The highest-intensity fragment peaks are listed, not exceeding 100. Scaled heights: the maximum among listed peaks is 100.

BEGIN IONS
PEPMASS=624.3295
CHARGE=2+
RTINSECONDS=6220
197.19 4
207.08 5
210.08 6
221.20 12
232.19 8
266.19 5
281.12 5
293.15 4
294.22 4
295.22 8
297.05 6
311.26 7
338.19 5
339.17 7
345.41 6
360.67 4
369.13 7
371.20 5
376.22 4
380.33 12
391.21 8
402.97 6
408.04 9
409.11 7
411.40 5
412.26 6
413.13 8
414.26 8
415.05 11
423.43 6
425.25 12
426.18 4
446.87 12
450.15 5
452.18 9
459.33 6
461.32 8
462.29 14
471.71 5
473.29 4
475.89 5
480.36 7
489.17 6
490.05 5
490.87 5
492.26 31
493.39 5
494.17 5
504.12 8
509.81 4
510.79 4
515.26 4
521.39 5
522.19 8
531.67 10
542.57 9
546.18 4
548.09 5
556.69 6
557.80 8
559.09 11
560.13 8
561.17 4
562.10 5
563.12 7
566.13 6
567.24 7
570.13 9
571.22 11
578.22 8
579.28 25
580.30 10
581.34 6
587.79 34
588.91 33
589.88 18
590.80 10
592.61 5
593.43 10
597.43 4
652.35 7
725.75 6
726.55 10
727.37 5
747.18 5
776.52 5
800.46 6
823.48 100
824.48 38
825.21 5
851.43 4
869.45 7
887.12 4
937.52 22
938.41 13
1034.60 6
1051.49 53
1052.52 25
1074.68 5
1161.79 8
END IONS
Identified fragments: [(232.19, "y2 +GR"), (345.41, "y3 +L"), (492.26, "y4 +F"), (579.28, "y5 +S"), (726.55, "y6 +F"), (823.48, "y7 +P"), (937.52, "y8 +N"), (1051.49, "y9 +N"), (197.19, "b2 +PV"), (311.26, "b3 +N"), (425.25, "b4 +N"), (522.19, "b5 +P"), (1034.60, "y9-NH3"), (293.15, "b3-H2O"), (294.22, "b3-NH3"), (408.04, "b4-NH3"), (652.35, "b6-NH3"), (426.18, "b4 M+1"), (493.39, "y4 M+1"), (580.30, "y5 M+1"), (727.37, "y6 M+1"), (824.48, "y7 M+1"), (938.41, "y8 M+1"), (1052.52, "y9 M+1")]
Candidate: PVNNPFSFLGR - very strong, 99%
Monoisotopic mass: 1246.6459 Da
Precursor error: -1.1 ppm
Matched intensity: 42%
Protein's organism: Arabidopsis thaliana
Neutral mass: 1246.644 Da

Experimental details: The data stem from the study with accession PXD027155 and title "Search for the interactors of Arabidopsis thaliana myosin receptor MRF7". The sample was sourced from Arabidopsis thaliana. Experimental condition: strain: Col-0; material: whole seedlings; genotype: overexpression of GFP-MRF7; treatment: GFP-Trap pull-down; time: 2 weeks; medium: half-strength MS agar; extract: GFP-Trap co-immunoprecipitate, in-gel trypsin digest. Protease for the digest: trypsin. Acquisition: CID on LTQ Orbitrap Velos. Fragment m/z values are accurate only to about 0.5.